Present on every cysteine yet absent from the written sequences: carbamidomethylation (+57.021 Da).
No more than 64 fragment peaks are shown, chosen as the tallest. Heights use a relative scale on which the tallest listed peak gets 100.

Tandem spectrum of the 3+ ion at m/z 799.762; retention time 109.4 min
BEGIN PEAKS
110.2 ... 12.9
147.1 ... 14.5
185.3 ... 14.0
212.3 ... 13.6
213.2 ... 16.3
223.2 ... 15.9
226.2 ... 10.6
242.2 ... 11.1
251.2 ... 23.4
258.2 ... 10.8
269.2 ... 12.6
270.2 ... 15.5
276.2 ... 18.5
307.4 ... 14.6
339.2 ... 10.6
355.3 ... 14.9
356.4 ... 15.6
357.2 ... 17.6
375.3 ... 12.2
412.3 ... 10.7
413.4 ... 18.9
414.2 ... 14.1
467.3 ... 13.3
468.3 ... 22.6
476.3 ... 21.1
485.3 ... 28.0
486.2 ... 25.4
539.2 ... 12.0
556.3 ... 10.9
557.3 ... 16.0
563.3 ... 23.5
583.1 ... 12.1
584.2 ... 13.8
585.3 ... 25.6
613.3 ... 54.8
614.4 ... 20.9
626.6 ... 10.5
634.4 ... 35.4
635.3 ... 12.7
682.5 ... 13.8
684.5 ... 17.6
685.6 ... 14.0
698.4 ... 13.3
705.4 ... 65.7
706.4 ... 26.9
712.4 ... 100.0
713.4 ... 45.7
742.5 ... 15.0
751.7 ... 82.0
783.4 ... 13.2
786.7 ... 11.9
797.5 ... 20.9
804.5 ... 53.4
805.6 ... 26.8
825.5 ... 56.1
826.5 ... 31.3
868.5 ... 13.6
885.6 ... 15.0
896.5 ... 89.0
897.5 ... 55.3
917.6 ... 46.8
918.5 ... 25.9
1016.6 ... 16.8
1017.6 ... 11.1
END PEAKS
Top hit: HIYAQVIAPNGSEVLVAASTVEK selected as M+1 (prob. 90%)
Modified residues: none | Elemental formula: C107H174N28O34 | Calculated monoisotopic mass: 2395.2747 Da | Neutral mass: 2396.264 Da (M+1 peak) | Stretches of unproven order: H1-I2, Y3-A4, P9-G11
Fragment assignments: 110.2 is H immonium, 147.1 is y1, 223.2 is a2, 251.2 is b2, 258.2 is y2-H2O, 276.2 is y2, 307.4 is b5²⁺, 375.3 is y3, 413.4 is b7²⁺, 467.3 is b4-H2O, 476.3 is y4, 485.3 is b4, 563.3 is y5, 583.1 is b11²⁺, 585.3 is a5, 613.3 is b5, 614.4 is b5 M+1, 626.6 is b12²⁺, 634.4 is y6, 635.3 is y6 M+1, 705.4 is y7, 706.4 is y7 M+1, 712.4 is b6, 713.4 is b6 M+1, 786.7 is y16²⁺, 804.5 is y8, 805.6 is y8 M+1, 825.5 is b7, 826.5 is b7 M+1, 868.5 is a8, 896.5 is b8, 897.5 is b8 M+1, 917.6 is y9, 918.5 is y9 M+1, 1016.6 is y10, 1017.6 is y10 M+1

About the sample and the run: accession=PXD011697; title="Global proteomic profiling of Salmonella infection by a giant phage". The study asks whether mass spectrometry can characterise the proteome of the giant Salmonella phage SPN3US during liquid infection of Salmonella Typhimurium. Cultures were infected with phage or mock-infected with buffer and sampled at several time points after infection. Whole-cell proteins were separated by SDS-PAGE and each lane was cut into slices for LC-MS/MS. Conditions of this sample: organism: Salmonella enterica serovar Typhimurium; material: cells; medium: M9CA medium with glucose. Digestion enzyme: trypsin. Spectra were acquired on Orbitrap Fusion Lumos. Low-resolution MS/MS; allow 0.5 m/z on fragment masses.